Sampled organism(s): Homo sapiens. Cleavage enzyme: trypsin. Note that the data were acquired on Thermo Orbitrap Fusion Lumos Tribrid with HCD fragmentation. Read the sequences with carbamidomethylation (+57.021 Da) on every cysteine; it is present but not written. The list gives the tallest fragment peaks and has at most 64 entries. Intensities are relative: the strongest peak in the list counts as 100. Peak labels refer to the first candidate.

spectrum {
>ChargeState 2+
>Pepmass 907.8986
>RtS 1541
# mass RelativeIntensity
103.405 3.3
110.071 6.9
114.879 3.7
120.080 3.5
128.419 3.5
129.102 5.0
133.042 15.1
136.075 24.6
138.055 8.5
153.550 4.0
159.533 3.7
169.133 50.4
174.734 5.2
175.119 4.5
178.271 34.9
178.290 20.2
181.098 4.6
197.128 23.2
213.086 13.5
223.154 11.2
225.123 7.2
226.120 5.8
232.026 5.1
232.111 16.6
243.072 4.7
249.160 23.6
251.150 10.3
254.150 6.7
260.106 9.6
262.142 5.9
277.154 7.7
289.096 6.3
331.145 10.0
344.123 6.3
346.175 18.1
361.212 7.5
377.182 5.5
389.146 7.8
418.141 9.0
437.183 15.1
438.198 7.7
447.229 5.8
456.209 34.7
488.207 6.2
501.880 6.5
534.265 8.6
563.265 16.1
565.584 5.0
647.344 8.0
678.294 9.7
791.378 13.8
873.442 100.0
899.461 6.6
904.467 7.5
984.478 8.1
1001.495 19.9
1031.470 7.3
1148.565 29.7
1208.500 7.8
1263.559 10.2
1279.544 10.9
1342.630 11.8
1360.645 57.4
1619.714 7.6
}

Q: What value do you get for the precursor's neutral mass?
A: From (m/z − 1.00728) × 2 we get 1813.783 Da.

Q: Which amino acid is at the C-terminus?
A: K = lysine.

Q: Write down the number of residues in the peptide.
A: Peptide length = 15 residues.

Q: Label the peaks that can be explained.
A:
262.142,y2
361.212,y3
563.265,y5
678.294,y6
791.378,y7
1208.500,y10
1279.544,y11
277.154,b2
437.183,b3
129.102,y1-H2O
249.160,a2
133.042,C(cam) immonium
136.075,Y immonium

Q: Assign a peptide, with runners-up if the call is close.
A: IYCVACQELDSDVDK
Confidence: very strong, 99%

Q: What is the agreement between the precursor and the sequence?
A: The deviation from the calculated m/z of 907.9004 is -2.0 ppm.

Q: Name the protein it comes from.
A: Protein ZNRD2 (ZNRD2, O60232), residues 68 to 82.

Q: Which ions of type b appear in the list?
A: b2 and b3.